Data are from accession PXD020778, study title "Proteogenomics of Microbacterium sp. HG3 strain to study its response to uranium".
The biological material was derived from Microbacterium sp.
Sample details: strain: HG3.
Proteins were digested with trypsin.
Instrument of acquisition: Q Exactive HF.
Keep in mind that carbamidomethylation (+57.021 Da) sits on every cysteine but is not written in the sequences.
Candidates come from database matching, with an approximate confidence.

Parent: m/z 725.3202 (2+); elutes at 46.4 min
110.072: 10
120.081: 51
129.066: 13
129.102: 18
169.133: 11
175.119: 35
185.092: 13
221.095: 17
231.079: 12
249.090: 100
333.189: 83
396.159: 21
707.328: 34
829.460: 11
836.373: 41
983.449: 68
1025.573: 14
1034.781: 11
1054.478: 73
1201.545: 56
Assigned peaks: 249.090 b2 | 333.189 y3 | 1054.478 y10 | 983.449 y9 | 1201.545 y11 | 120.081 imm. F | 836.373 y8 | 175.119 y1 | 707.328 y7 | 396.159 b3 | 221.095 a2 | 185.092 b2-CH4SO | 231.079 b2-H2O
Proposed sequence: M[Oxidation]TFAFESTADGTR [high, 99%]
Modifications: oxidation on M1
Elemental formula: C61H92N16O23S
Precursor mass error: +1.1 ppm
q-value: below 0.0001
Measured neutral mass: 1448.626 Da